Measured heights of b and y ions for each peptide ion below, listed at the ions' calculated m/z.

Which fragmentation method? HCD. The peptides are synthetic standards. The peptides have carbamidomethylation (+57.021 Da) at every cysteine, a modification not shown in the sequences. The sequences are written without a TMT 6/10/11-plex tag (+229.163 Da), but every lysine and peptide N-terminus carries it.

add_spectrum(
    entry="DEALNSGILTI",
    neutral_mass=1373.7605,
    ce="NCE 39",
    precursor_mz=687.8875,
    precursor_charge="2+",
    m_z=[132.102, 233.150, 345.197, 474.240, 545.277, 658.361, 772.404, 859.436, 916.457, 1029.541, 1142.625],
    h=[8, 30, 12, 16, 41, 46, 23, 16, 100, 28, 2],
    label=["y1", "y2", "b1", "b2", "b3", "b4", "b5", "b6", "b7", "b8", "b9"]
)

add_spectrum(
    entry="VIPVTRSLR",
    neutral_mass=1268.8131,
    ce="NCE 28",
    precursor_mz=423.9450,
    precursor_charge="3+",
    m_z=[175.119, 266.172, 288.203, 316.696, 329.239, 375.235, 414.756, 442.323, 448.300, 471.298, 491.816, 539.375, 548.358, 638.444, 739.492, 828.505],
    h=[24, 2, 2, 3, 17, 12, 16, 100, 12, 19, 11, 2, 23, 10, 2, 4],
    label=["y1", "y4^2", "y2", "y5^2", "b1", "y3", "y7^2", "b2", "b6^2", "y8^2", "b7^2", "b3", "b8^2", "b4", "b5", "y7"]
)

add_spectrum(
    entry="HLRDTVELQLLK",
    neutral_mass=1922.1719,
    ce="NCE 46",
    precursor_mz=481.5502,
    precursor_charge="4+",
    m_z=[240.660, 251.152, 318.711, 367.229, 376.224, 376.276, 426.748, 476.282, 480.313, 489.360, 540.804, 597.346, 602.444, 636.414, 661.375, 751.441, 852.489, 951.557, 1080.600, 1193.684],
    h=[1, 2, 4, 9, 23, 100, 21, 18, 6, 62, 74, 10, 18, 1, 3, 2, 4, 4, 16, 2],
    label=["b2^2", "b4^3", "b3^2", "b1", "b4^2", "y1", "b5^2", "b6^2", "b2", "y2", "b7^2", "b8^2", "y3", "b3", "b9^2", "b4", "b5", "b6", "b7", "b8"]
)

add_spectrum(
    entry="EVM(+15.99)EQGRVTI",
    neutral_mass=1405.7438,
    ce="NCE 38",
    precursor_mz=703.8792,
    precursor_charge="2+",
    m_z=[132.102, 233.150, 332.218, 359.213, 458.281, 488.319, 538.274, 545.341, 605.317, 638.332, 673.399, 734.359, 802.442, 862.418, 919.439, 949.477, 1048.546, 1075.540],
    h=[5, 34, 9, 100, 47, 5, 23, 9, 12, 11, 43, 14, 12, 7, 4, 3, 5, 4],
    label=["y1", "y2", "y3", "b1", "b2", "y4", "b7^2", "y5", "b3", "b9^2", "y6", "b4", "y7", "b5", "b6", "y8", "y9", "b7"]
)

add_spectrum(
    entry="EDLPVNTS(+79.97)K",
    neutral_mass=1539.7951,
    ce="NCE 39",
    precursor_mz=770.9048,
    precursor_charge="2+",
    m_z=[359.213, 376.276, 474.240, 587.324, 684.377, 783.445, 897.488, 998.536, 1067.570],
    h=[14, 16, 100, 29, 8, 7, 7, 1, 2],
    label=["b1", "y1", "b2", "b3", "b4", "b5", "b6", "b7", "y7"]
)

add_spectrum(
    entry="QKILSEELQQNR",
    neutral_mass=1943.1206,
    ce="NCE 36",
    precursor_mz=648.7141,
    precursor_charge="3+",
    m_z=[175.119, 273.143, 289.162, 358.247, 414.789, 417.220, 471.331, 514.847, 545.279, 579.368, 643.890, 658.363, 700.432, 715.487, 764.461, 787.406, 793.957, 828.490, 885.512, 916.448, 941.655, 1003.480, 1028.687, 1116.564, 1157.729, 1229.648, 1286.772, 1399.856],
    h=[47, 2, 7, 50, 63, 10, 57, 21, 14, 37, 100, 31, 40, 3, 27, 22, 20, 8, 30, 15, 3, 56, 2, 38, 3, 16, 5, 4],
    label=["y1", "y4^2", "y2", "b2^2", "b3^2", "y3", "b4^2", "b5^2", "y4", "b6^2", "b7^2", "y5", "b8^2", "b2", "b9^2", "y6", "y11^2", "b10^2", "b11^2", "y7", "b4", "y8", "b5", "y9", "b6", "y10", "b7", "b8"]
)

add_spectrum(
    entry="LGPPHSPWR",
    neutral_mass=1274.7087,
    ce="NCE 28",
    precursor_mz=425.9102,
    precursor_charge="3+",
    m_z=[175.119, 229.629, 361.198, 366.224, 390.201, 400.276, 409.740, 438.727, 458.251, 467.238, 497.328, 545.283, 551.306, 594.381, 682.342, 779.395],
    h=[8, 2, 2, 32, 2, 100, 25, 2, 39, 2, 10, 48, 2, 1, 13, 6],
    label=["y1", "y3^2", "y2", "b5^2", "y6^2", "b2", "b6^2", "y7^2", "y3", "y8^2", "b3", "y4", "b8^2", "b4", "y5", "y6"]
)

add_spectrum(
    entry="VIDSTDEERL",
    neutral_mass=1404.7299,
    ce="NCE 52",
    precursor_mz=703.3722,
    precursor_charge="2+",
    m_z=[132.102, 288.203, 329.239, 417.246, 442.323, 546.288, 557.350, 644.382, 745.429, 849.395, 860.456, 964.422],
    h=[7, 32, 100, 19, 35, 16, 67, 16, 4, 5, 13, 2],
    label=["y1", "y2", "b1", "y3", "b2", "y4", "b3", "b4", "b5", "y7", "b6", "y8"]
)

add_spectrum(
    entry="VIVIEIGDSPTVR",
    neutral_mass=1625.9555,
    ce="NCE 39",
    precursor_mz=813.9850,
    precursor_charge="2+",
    m_z=[175.119, 274.187, 329.239, 375.235, 442.323, 472.288, 541.391, 559.320, 654.475, 674.347, 731.368, 783.518, 844.452, 896.602, 953.623, 973.495, 1068.650, 1086.579, 1155.682, 1185.647, 1298.731],
    h=[28, 4, 71, 1, 54, 11, 43, 100, 18, 2, 5, 24, 10, 5, 2, 7, 8, 9, 2, 8, 9],
    label=["y1", "y2", "b1", "y3", "b2", "y4", "b3", "y5", "b4", "y6", "y7", "b5", "y8", "b6", "b7", "y9", "b8", "y10", "b9", "y11", "y12"]
)

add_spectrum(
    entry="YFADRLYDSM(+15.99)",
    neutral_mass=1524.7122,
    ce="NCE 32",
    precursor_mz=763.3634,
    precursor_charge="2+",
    m_z=[166.053, 253.085, 368.112, 393.234, 441.737, 498.279, 540.302, 579.811, 611.339, 637.324, 680.840, 726.366, 800.361, 882.467, 1133.493, 1158.615, 1273.641],
    h=[4, 3, 1, 10, 7, 2, 5, 6, 6, 100, 10, 24, 6, 1, 5, 1, 2],
    label=["y1", "y2", "y3", "b1", "b5^2", "b6^2", "b2", "b7^2", "b3", "b8^2", "b9^2", "b4", "y6", "b5", "y9", "b7", "b8"]
)

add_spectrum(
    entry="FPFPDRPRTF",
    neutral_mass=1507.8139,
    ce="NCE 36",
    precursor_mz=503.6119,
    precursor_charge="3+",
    m_z=[166.086, 267.134, 338.698, 377.239, 423.235, 444.738, 474.291, 495.274, 518.272, 520.288, 543.800, 566.799, 621.360, 833.440, 888.469, 1132.590],
    h=[5, 2, 22, 100, 1, 5, 7, 5, 1, 18, 1, 28, 26, 10, 3, 2],
    label=["y1", "y2", "y5^2", "b1", "y3", "y7^2", "b2", "b6^2", "y8^2", "y4", "b7^2", "y9^2", "b3", "b5", "y7", "y9"]
)